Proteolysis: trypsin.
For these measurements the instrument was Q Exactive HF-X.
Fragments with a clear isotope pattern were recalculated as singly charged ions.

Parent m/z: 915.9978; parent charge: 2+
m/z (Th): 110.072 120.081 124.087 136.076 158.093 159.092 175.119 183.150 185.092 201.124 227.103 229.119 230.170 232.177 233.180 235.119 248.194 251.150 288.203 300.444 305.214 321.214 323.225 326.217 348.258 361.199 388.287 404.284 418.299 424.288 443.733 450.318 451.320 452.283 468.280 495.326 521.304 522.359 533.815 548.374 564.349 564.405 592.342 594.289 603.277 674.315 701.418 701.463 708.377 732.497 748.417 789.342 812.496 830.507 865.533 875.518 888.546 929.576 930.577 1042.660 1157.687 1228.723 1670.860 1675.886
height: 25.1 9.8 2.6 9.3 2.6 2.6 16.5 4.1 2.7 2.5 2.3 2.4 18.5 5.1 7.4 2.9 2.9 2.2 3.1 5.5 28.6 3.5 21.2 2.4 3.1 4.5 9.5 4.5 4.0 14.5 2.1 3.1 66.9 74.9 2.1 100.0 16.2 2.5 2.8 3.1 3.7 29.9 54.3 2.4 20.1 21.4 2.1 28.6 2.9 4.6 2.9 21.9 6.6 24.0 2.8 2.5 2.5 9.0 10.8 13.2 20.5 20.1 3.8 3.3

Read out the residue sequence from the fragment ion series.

For the precursor at m/z 915.9978 in charge state 2+, the neutral mass is 1829.981 Da.

y ladder, read from the C-terminal end, beginning with water plus a proton (19.018):
y1 451.320: +432.302 = K(+304.21)
y2 564.405: +113.085 = L/I
y3 701.463: +137.058 = H
y4 830.507: +129.044 = E
y5 929.576: +99.069 = V
y6 1042.660: +113.084 = L/I
y7 1157.687: +115.027 = D
y8 1228.723: +71.036 = A
From the last y ion to the whole peptide (MH+): 602.27 = a gap, not read here

b ladder (N-terminus first), start = proton (1.007):
b1 452.283: +451.276 = F with the terminal +304.21
b2 603.277: +150.994 = C(+47.98)
b3 674.315: +71.038 = A
b4 789.342: +115.027 = D

(tmtpro)-FC(triox)ADLVEHLK(tmtpro), calculated mass 1829.984 Da, is the peptide that was matched. Caveat: nothing in these steps tells L from I.

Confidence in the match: 0.90
Peak identities: y1 at 451.320 | y2 at 564.405 | y3 at 701.463 | y4 at 830.507 | y5 at 929.576 | y6 at 1042.660 | y7 at 1157.687 | y8 at 1228.723 | b1 at 452.283 | b2 at 603.277 | b3 at 674.315 | b4 at 789.342 | y4-H2O at 812.496 | a1 at 424.288 | internal DL-CO at 201.124 | internal DL at 229.119 | internal HL at 251.150 | imm. H at 110.072 | imm. F at 120.081 | tag ion at 305.214